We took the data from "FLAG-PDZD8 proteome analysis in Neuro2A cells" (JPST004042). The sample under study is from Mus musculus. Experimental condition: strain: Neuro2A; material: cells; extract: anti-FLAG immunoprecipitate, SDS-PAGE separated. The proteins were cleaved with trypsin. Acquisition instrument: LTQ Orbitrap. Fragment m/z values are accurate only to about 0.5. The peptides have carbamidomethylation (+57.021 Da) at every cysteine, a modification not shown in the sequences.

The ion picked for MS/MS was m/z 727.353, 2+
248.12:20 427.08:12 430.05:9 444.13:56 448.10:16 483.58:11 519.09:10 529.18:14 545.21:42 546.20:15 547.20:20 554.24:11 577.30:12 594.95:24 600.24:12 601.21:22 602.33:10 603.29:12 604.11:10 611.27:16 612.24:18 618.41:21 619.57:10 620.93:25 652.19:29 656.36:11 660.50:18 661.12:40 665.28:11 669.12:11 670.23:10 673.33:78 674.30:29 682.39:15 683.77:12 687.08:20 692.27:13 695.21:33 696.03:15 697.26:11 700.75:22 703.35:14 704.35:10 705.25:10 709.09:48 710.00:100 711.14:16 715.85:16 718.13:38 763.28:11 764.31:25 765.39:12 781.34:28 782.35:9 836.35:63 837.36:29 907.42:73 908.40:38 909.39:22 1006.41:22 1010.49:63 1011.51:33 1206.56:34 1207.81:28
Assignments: 248.12 is y2, 444.13 is y4, 545.21 is y5, 673.33 is y6, 836.35 is y7, 907.42 is y8, 1006.41 is y9, 577.30 is y10^2, 620.93 is y11^2, 448.10 is b4, 547.20 is b5, 781.34 is b7, 1010.49 is b9, 1206.56 is b11, 430.05 is b4-18, 529.18 is b5-18, 600.24 is b6-18, 601.21 is b6-17, 763.28 is b7-18, 764.31 is b7-17, 718.13 is precursor-18^2, 546.20 is y5 13C, 602.33 is b6-17 13C, 674.30 is y6 13C, 765.39 is b7-17 13C, 782.35 is b7 13C, 837.36 is y7 13C, 908.40 is y8 13C, 1011.51 is b9 13C
Peptide call: VNSM(ox)VAYKTPVND
Chance of being right: 99%
Calculated monoisotopic mass: 1452.6919 Da
Intensity explained: 55%
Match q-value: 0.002
Protein's organism: Mus musculus
Measured neutral mass: 1452.691 Da